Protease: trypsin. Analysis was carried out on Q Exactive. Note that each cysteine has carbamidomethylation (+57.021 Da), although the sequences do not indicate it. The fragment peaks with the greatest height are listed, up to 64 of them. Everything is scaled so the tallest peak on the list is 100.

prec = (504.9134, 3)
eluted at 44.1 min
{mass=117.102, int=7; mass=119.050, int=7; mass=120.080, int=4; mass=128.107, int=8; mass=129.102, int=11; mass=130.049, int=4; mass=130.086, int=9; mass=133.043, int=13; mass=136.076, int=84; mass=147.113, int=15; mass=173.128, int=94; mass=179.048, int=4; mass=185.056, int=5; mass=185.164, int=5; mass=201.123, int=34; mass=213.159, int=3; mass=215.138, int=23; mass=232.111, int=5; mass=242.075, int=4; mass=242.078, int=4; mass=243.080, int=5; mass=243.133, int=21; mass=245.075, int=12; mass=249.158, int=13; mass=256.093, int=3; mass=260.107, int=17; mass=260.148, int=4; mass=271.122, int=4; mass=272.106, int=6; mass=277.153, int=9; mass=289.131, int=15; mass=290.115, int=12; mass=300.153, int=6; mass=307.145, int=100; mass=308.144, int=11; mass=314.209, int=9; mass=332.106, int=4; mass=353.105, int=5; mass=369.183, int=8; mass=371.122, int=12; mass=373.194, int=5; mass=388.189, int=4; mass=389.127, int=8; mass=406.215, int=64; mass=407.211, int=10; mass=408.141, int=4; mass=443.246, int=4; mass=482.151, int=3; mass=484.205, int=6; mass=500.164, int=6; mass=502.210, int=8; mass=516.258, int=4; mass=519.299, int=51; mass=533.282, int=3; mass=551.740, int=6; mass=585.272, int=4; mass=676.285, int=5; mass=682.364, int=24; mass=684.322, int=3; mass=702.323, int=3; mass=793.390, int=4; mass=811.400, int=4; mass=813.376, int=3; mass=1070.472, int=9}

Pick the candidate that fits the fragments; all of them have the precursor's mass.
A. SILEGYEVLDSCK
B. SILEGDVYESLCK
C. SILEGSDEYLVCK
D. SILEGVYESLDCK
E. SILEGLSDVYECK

C fits best. Looking at matched b and y ions, we get 6 for A, 6 for B, 12 for C, 6 for D and 6 for E.

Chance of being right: 0.99
Labelled peaks: 147.11 -> y1, 307.15 -> y2, 406.22 -> y3, 519.30 -> y4, 260.15 -> y4^2, 682.36 -> y5, 811.40 -> y6, 1070.47 -> y9, 201.12 -> b2, 314.21 -> b3, 443.25 -> b4, 702.32 -> b7, 129.10 -> y1-H2O, 130.09 -> y1-NH3, 289.13 -> y2-H2O, 290.12 -> y2-NH3, 793.39 -> y6-H2O, 684.32 -> b7-H2O, 813.38 -> b8-H2O, 173.13 -> a2, 185.16 -> LV-CO internal, 213.16 -> LV internal, 215.14 -> LE-CO internal, 232.11 -> VC-CO internal, 243.13 -> LE internal, 245.08 -> DE internal, 249.16 -> YL-CO internal, 260.11 -> VC internal, 277.15 -> YL internal, 300.15 -> LEG internal, 332.11 -> SDE internal, 389.13 -> EGSD internal, 408.14 -> DEY internal, 133.04 -> C(cam) immonium, 136.08 -> Y immonium